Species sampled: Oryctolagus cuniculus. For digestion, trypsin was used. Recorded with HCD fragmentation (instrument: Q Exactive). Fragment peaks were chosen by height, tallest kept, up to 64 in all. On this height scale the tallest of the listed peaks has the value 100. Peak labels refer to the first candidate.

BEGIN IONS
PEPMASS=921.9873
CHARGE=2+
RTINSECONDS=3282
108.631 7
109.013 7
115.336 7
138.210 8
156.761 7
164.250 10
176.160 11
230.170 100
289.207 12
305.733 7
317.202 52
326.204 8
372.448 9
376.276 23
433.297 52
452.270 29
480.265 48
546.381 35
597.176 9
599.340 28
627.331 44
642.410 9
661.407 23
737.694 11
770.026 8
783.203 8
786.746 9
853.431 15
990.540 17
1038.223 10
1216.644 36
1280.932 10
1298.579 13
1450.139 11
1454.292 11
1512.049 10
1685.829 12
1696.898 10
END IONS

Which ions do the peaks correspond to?
230.170 is whole tag | 289.207 is a1 | 317.202 is b1 | 376.276 is y1 | 433.297 is y2 | 452.270 is a2 | 480.265 is b2 | 546.381 is y3 | 599.340 is a3 | 627.331 is b3 | 661.407 is y4 | 853.431 is b5 | 990.540 is y7 | 1216.644 is y9

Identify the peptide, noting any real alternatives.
{"(+229.16)-SYFPESQNDIGK(+229.16)": "99%"}